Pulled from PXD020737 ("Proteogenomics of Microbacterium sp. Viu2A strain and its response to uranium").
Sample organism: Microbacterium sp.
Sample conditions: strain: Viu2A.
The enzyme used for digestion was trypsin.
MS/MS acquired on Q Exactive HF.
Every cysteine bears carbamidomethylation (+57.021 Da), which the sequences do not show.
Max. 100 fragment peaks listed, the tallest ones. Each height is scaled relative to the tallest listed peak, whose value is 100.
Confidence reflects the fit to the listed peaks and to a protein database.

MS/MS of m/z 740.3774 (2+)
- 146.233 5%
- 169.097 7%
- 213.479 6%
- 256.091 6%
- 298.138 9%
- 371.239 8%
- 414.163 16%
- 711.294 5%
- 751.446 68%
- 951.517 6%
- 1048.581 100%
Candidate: GTDGTPAEPSPVPVR
Confidence: 90%
Formula: C63H102N18O23; Monoisotopic mass: 1478.7365 Da; Mass error: +2.5 ppm; Intensity explained: 95%; Bond coverage: 4 of 14; Source protein: Endolytic murein transglycosylase (mltG, A0AAJ5VE95); Location: 62-76; Precursor neutral mass: 1478.740 Da
Peak identities: 169.097 is PA internal, 256.091 is b3-18, 298.138 is PAE internal, 371.239 is y3, 414.163 is b5-18, 711.294 is b8-18, 751.446 is y7, 951.517 is y9, 1048.581 is y10